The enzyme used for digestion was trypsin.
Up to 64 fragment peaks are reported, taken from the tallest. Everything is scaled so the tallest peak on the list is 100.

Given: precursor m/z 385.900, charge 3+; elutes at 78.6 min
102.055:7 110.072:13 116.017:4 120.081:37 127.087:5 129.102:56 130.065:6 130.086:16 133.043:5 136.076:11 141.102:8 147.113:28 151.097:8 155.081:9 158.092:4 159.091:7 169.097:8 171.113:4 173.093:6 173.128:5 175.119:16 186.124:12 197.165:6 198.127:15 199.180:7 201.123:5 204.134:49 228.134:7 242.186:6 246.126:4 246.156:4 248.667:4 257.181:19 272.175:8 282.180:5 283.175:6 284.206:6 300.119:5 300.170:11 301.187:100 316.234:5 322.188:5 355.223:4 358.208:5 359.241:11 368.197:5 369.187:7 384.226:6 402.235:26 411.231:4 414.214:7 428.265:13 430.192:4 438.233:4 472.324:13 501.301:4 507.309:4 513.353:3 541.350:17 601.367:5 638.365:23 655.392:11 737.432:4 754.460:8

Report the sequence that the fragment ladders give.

At charge 3+, a precursor m/z of 385.900 gives a neutral mass of 1154.678 Da.

Take water plus a proton (19.018) as the start and read the y series from the C-terminus:
y1 147.113: +128.095 = K
y2 204.134: +57.021 = G
y3 301.187: +97.053 = P
y4 402.235: +101.048 = T
y5 501.301: +99.066 = V
Step from the last y ion to MH+: 654.38 = a gap of unknown composition

With a proton (1.007) as the starting point, the b ladder from the N-terminus reads:
b2 242.186: +241.179 = perhaps K + L/I (order unknown)
b3 428.265: +186.079 = W
b4 541.350: +113.085 = L/I
b5 655.392: +114.042 = N
b6 754.460: +99.068 = V

The steps fix [241.179 Da]WLNVTPGK, where a mass stands for residues that they leave open. L stands for leucine or isoleucine, which have the same mass.

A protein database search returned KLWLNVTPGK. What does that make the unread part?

The gap of 241.179 is KL, calculated 241.179.
Peptide mass: 1154.681 Da (calculated).

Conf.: 0.99
Ions assigned: {"internal-PG-CO": 127.087, "y1-H2O": 129.102, "y1-NH3": 130.086, "y1": 147.113, "y3 2+": 151.097, "internal-PG": 155.081, "W immonium": 159.091, "internal-VT-CO": 173.128, "y2-H2O": 186.124, "internal-VT": 201.123, "y2": 204.134, "internal-LN": 228.134, "b2": 242.186, "internal-LW-CO": 272.175, "y3-H2O": 283.175, "internal-LW": 300.170, "y3": 301.187, "y4-H2O": 384.226, "y4": 402.235, "internal-WLN": 414.214, "b3": 428.265, "y5": 501.301, "a4": 513.353, "b4": 541.350, "b5-NH3": 638.365, "b5": 655.392, "b6-NH3": 737.432, "b6": 754.460}